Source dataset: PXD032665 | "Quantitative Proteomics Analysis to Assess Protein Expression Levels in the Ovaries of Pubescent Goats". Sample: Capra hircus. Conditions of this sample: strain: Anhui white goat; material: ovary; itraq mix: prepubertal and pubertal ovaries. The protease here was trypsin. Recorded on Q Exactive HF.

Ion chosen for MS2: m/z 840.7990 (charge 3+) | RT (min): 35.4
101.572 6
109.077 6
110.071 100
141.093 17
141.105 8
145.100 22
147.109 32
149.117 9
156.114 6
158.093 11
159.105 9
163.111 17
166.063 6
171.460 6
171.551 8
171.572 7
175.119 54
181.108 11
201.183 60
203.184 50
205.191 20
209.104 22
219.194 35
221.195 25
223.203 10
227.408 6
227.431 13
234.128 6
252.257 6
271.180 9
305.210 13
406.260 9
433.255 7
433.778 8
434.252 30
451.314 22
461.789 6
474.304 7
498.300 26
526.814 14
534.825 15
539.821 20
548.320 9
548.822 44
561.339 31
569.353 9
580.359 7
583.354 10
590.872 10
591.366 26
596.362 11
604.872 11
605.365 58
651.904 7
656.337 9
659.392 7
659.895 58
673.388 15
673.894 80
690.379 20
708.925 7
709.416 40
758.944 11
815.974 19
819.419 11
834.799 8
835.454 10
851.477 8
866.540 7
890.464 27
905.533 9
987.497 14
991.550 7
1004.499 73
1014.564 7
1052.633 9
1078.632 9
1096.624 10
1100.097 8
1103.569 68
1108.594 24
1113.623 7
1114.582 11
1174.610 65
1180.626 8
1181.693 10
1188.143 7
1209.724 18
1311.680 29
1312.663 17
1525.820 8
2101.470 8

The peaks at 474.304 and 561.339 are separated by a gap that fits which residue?
A difference of 87.035 is observed; it matches serine (S), residue mass 87.032.

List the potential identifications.
1. [+304.2054]-EK[+304.2054]ETLHAVNAEESSVLR [very high]

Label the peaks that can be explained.
175.119 y1, 474.304 y4, 561.339 y5, 690.379 y6, 819.419 y7, 890.464 y8, 1004.499 y9, 1103.569 y10, 1174.610 y11, 1311.680 y12, 656.337 y12^2, 1525.820 y14, 434.252 b1, 866.540 b2, 433.778 b2^2, 498.300 b3^2, 1096.624 b4, 548.822 b4^2, 1209.724 b5, 605.365 b5^2, 673.894 b6^2, 709.416 b7^2, 758.944 b8^2, 815.974 b9^2, 851.477 b10^2, 158.093 y1-17, 271.180 y2-17, 1078.632 b4-18, 539.821 b4-18^2, 596.362 b5-18^2, 1108.594 b15-17^2, 406.260 a1, 834.799 p-18^3, 181.108 internal-HA-28, 209.104 internal-HA, 110.071 imm(H), 305.210 tag ion

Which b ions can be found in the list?
b1, b2, b3, b4, b5, b6, b7, b8, b9 and b10.

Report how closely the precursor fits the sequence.
The mass error is -2.1 ppm, as the calculated m/z is 840.8008.

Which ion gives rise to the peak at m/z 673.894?
m/z 673.894, ion b6^2, the first 6 residues (EKETLH), charge 2+.